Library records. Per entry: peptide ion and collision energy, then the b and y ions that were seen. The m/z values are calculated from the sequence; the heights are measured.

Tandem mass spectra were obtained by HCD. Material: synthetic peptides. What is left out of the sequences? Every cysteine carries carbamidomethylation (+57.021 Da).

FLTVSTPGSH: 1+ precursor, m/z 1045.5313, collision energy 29
156.077 (rel. 9)[y1] 243.109 (rel. 5)[y2]
261.160 (rel. 3)[b2] 300.130 (rel. 3)[y3]
362.207 (rel. 6)[b3] 397.183 (rel. 100)[y4]
461.276 (rel. 2)[b4] 498.231 (rel. 12)[y5]
548.308 (rel. 1)[b5] 585.263 (rel. 11)[y6]
649.356 (rel. 1)[b6] 684.331 (rel. 4)[y7]
785.379 (rel. 5)[y8] 890.462 (rel. 1)[b9]

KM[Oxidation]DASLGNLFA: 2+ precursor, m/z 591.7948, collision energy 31
237.123 (rel. 46)[y2] 276.138 (rel. 2)[b2]
331.663 (rel. 1)[b6++] 350.207 (rel. 2)[y3]
360.173 (rel. 3)[b7++] 391.165 (rel. 2)[b3]
417.195 (rel. 11)[b8++] 462.202 (rel. 4)[b4]
473.737 (rel. 20)[b9++] 549.234 (rel. 8)[b5]
662.318 (rel. 16)[b6] 719.339 (rel. 18)[b7]
833.382 (rel. 100)[b8] 946.466 (rel. 62)[b9]

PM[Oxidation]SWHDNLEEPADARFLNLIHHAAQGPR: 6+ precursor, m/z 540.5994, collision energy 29
136.589 (rel. 3)[y2++] 165.100 (rel. 3)[y3++]
175.119 (rel. 7)[y1] 229.130 (rel. 2)[y4++]
245.095 (rel. 12)[b2] 264.648 (rel. 1)[y5++]
272.172 (rel. 11)[y2] 328.136 (rel. 6)[b5++]
329.193 (rel. 47)[y3] 329.514 (rel. 5)[y9+++]
332.127 (rel. 2)[b3] 367.209 (rel. 4)[y10+++]
368.696 (rel. 45)[y7++] 385.650 (rel. 13)[b6++]
405.223 (rel. 1)[y11+++] 437.226 (rel. 100)[y8++]
442.671 (rel. 76)[b7++] 457.252 (rel. 32)[y4]
493.768 (rel. 35)[y9++] 499.213 (rel. 68)[b8++]
518.207 (rel. 1)[b4] 528.289 (rel. 19)[y5]
543.974 (rel. 1)[y14+++] 550.310 (rel. 14)[y10++]
563.735 (rel. 91)[b9++] 567.653 (rel. 42)[y15+++]
589.258 (rel. 3)[b15+++] 599.326 (rel. 39)[y6]
605.996 (rel. 90)[y16+++] 607.331 (rel. 15)[y11++]
628.256 (rel. 91)[b10++] 629.675 (rel. 46)[y17+++]
638.281 (rel. 9)[b16+++] 655.266 (rel. 4)[b5]
662.026 (rel. 92)[y18+++] 675.976 (rel. 4)[b17+++]
676.782 (rel. 2)[b11++] 705.040 (rel. 9)[y19+++]
713.990 (rel. 12)[b18+++] 736.385 (rel. 30)[y7]
748.054 (rel. 3)[y20+++] 769.814 (rel. 4)[b13++]
770.293 (rel. 7)[b6] 835.066 (rel. 2)[b21+++]
873.444 (rel. 7)[y8] 884.336 (rel. 5)[b7]
997.420 (rel. 3)[b8] 1013.460 (rel. 2)[b17++]
1070.481 (rel. 5)[b18++] 1126.462 (rel. 4)[b9]
1127.023 (rel. 1)[b19++] 1183.565 (rel. 2)[b20++]
1255.505 (rel. 5)[b10]

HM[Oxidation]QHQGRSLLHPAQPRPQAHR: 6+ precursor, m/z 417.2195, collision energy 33
175.119 (rel. 48)[y1] 285.102 (rel. 5)[b2]
312.178 (rel. 10)[y2] 382.717 (rel. 8)[y6++]
383.215 (rel. 14)[y3] 386.548 (rel. 25)[y10+++]
431.244 (rel. 100)[y7++] 432.234 (rel. 14)[y11+++]
447.891 (rel. 7)[b11+++] 489.720 (rel. 10)[b8++]
495.273 (rel. 74)[y8++] 530.792 (rel. 100)[y9++]
546.262 (rel. 43)[b9++] 579.318 (rel. 54)[y10++]
602.804 (rel. 56)[b10++] 608.326 (rel. 29)[y5]
671.333 (rel. 6)[b11++]

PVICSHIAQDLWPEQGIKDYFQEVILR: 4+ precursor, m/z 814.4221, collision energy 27
175.119 (rel. 4)[y1] 197.128 (rel. 27)[b2]
288.203 (rel. 3)[y2] 310.213 (rel. 5)[b3]
347.671 (rel. 12)[b6++] 379.232 (rel. 1)[y6++]
401.287 (rel. 4)[y3] 404.213 (rel. 10)[b7++]
439.731 (rel. 12)[b8++] 470.243 (rel. 1)[b4]
500.355 (rel. 7)[y4] 503.761 (rel. 10)[b9++]
557.275 (rel. 1)[b5] 561.274 (rel. 69)[b10++]
612.328 (rel. 39)[y15+++] 617.816 (rel. 29)[b11++]
629.398 (rel. 7)[y5] 655.859 (rel. 4)[y10++]
674.355 (rel. 10)[y16+++] 694.334 (rel. 10)[b6]
710.856 (rel. 22)[b12++] 730.033 (rel. 1)[b19+++]
740.912 (rel. 6)[y12++] 757.457 (rel. 5)[y6]
759.382 (rel. 2)[b13++] 804.941 (rel. 8)[y13++]
807.418 (rel. 5)[b7] 833.411 (rel. 1)[b21+++]
854.451 (rel. 1)[y21+++] 869.462 (rel. 6)[y14++]
878.455 (rel. 4)[b8] 900.138 (rel. 1)[y22+++]
904.525 (rel. 4)[y7] 916.443 (rel. 2)[b16++]
917.989 (rel. 100)[y15++] 929.148 (rel. 1)[y23+++]
982.492 (rel. 3)[y24+++] 1006.514 (rel. 2)[b9]
1011.028 (rel. 19)[y16++] 1020.187 (rel. 12)[y25+++]
1053.209 (rel. 2)[y26+++] 1067.570 (rel. 7)[y17++]
1067.588 (rel. 7)[y8] 1121.541 (rel. 5)[b10]
1125.084 (rel. 5)[y18++] 1182.615 (rel. 4)[y9]
1189.113 (rel. 5)[y19++] 1224.632 (rel. 8)[y20++]
1234.625 (rel. 18)[b11] 1281.174 (rel. 1)[y21++]
1310.710 (rel. 3)[y10] 1420.704 (rel. 7)[b12]
1480.816 (rel. 1)[y12]

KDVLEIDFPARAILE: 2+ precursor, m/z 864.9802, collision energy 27
148.060 (rel. 3)[y1] 244.129 (rel. 26)[b2]
261.145 (rel. 15)[y2] 343.198 (rel. 31)[b3]
374.229 (rel. 1)[y3] 445.266 (rel. 1)[y4]
456.282 (rel. 34)[b4] 585.324 (rel. 44)[b5]
601.367 (rel. 6)[y5] 642.851 (rel. 7)[b11++]
672.404 (rel. 4)[y6] 678.370 (rel. 23)[b12++]
698.408 (rel. 43)[b6] 734.912 (rel. 100)[b13++]
769.457 (rel. 72)[y7] 791.454 (rel. 90)[b14++]
813.435 (rel. 46)[b7] 916.525 (rel. 78)[y8]
960.504 (rel. 25)[b8] 1031.552 (rel. 74)[y9]
1057.556 (rel. 2)[b9] 1128.594 (rel. 2)[b10]
1144.636 (rel. 53)[y10] 1273.679 (rel. 38)[y11]
1284.695 (rel. 1)[b11] 1355.732 (rel. 2)[b12]
1386.763 (rel. 18)[y12] 1468.816 (rel. 2)[b13]
1485.831 (rel. 6)[y13] 1600.858 (rel. 3)[y14]

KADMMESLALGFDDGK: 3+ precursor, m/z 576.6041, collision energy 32
147.113 (rel. 7)[y1] 204.134 (rel. 20)[y2]
291.132 (rel. 1)[y5++] 315.166 (rel. 2)[b3]
319.161 (rel. 17)[y3] 376.185 (rel. 4)[y7++]
397.165 (rel. 5)[b7++] 434.188 (rel. 13)[y4]
446.207 (rel. 4)[b4] 489.225 (rel. 2)[b9++]
576.283 (rel. 7)[y11++] 577.247 (rel. 11)[b5]
581.257 (rel. 17)[y5] 638.278 (rel. 100)[y6]
706.290 (rel. 10)[b6] 751.362 (rel. 37)[y7]
793.322 (rel. 30)[b7] 822.399 (rel. 25)[y8]
906.406 (rel. 27)[b8] 935.483 (rel. 2)[y9]
977.443 (rel. 33)[b9] 1022.515 (rel. 2)[y10]

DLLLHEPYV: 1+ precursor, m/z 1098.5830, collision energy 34
229.118 (rel. 30)[b2] 281.150 (rel. 14)[y2]
342.202 (rel. 69)[b3] 378.202 (rel. 26)[y3]
455.286 (rel. 19)[b4] 507.245 (rel. 4)[y4]
592.345 (rel. 81)[b5] 644.304 (rel. 22)[y5]
721.388 (rel. 100)[b6] 757.388 (rel. 3)[y6]
818.441 (rel. 3)[b7] 981.504 (rel. 3)[b8]

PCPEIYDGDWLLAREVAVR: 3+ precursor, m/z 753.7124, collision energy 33
175.119 (rel. 12)[y1] 258.091 (rel. 49)[b2]
444.293 (rel. 4)[y4] 484.186 (rel. 2)[b4]
573.336 (rel. 1)[y5] 597.270 (rel. 5)[b5]
606.864 (rel. 23)[y10++] 664.378 (rel. 2)[y11++]
692.888 (rel. 32)[y12++] 750.402 (rel. 11)[y13++]
831.934 (rel. 27)[y14++] 888.476 (rel. 16)[y15++]
952.997 (rel. 11)[y16++] 1001.523 (rel. 100)[y17++]
1081.539 (rel. 6)[y18++] 1212.721 (rel. 1)[y10]

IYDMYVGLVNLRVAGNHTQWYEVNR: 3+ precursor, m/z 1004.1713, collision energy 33
175.119 (rel. 30)[y1] 277.155 (rel. 21)[b2]
388.230 (rel. 13)[y3] 392.182 (rel. 100)[b3]
523.222 (rel. 10)[b4] 680.336 (rel. 8)[y5]
865.430 (rel. 8)[y14++] 866.416 (rel. 13)[y6]
978.993 (rel. 12)[y16++] 1028.527 (rel. 14)[y17++]
1085.069 (rel. 10)[y18++] 1095.522 (rel. 15)[y8]
1113.580 (rel. 66)[y19++] 1244.646 (rel. 21)[y21++]
1310.166 (rel. 15)[y22++] 1367.680 (rel. 28)[y23++]

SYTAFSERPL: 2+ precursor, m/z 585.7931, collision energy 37
132.102 (rel. 1)[y1] 229.155 (rel. 47)[y2]
251.103 (rel. 55)[b2] 352.150 (rel. 20)[b3]
374.703 (rel. 3)[y6++] 385.256 (rel. 20)[y3]
423.187 (rel. 3)[b4] 514.298 (rel. 18)[y4]
520.246 (rel. 17)[b9++] 601.330 (rel. 82)[y5]
657.288 (rel. 1)[b6] 748.399 (rel. 100)[y6]
819.436 (rel. 60)[y7] 920.484 (rel. 64)[y8]
942.432 (rel. 2)[b8] 1083.547 (rel. 1)[y9]